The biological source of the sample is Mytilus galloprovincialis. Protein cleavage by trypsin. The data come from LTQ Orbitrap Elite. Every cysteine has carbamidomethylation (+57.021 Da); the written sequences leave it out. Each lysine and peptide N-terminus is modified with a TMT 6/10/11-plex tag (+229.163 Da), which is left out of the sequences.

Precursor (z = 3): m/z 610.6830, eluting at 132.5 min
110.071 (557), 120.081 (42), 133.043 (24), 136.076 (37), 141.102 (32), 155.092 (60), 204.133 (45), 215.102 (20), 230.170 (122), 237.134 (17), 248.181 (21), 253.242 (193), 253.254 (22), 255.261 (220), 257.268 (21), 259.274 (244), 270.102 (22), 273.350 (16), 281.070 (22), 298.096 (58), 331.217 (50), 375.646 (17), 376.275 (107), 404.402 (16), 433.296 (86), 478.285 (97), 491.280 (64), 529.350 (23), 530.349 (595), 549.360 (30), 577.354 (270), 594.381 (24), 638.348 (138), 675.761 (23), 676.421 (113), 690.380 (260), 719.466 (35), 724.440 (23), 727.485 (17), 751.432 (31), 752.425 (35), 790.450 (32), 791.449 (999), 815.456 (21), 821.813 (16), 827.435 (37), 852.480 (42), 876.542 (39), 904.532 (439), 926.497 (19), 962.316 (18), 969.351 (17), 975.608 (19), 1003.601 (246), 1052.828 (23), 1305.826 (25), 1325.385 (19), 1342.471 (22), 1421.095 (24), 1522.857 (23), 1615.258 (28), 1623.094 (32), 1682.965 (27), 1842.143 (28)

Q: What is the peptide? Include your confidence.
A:
- TFVVDLVHCPGK (99%)

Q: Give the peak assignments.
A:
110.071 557 imm(H)
120.081 42 imm(F)
133.043 24 imm(C(cam))
136.076 37 ?
141.102 32 ?
155.092 60 ?
204.133 45 ?
215.102 20 VD internal
230.170 122 cleaved tag
237.134 17 VH internal
248.181 21 ?
253.242 193 ?
253.254 22 ?
255.261 220 ?
257.268 21 ?
259.274 244 ?
270.102 22 HC-CO internal
273.350 16 ?
281.070 22 ?
298.096 58 HC internal
331.217 50 b1
375.646 17 ?
376.275 107 y1
404.402 16 ?
433.296 86 y2
478.285 97 b2
491.280 64 ?
529.350 23 ?
530.349 595 y3
549.360 30 a3
577.354 270 b3
594.381 24 ?
638.348 138 ?
675.761 23 ?
676.421 113 b4
690.380 260 y4
719.466 35 ?
724.440 23 ?
727.485 17 ?
751.432 31 ?
752.425 35 ?
790.450 32 ?
791.449 999 b5
815.456 21 ?
821.813 16 ?
827.435 37 y5
852.480 42 ?
876.542 39 a6
904.532 439 b6
926.497 19 ?
962.316 18 ?
969.351 17 ?
975.608 19 a7
1003.601 246 b7
1052.828 23 ?
1305.826 25 ?
1325.385 19 ?
1342.471 22 ?
1421.095 24 ?
1522.857 23 ?
1615.258 28 ?
1623.094 32 ?
1682.965 27 ?
1842.143 28 ?

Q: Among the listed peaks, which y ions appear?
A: y1, y2, y3, y4 and y5.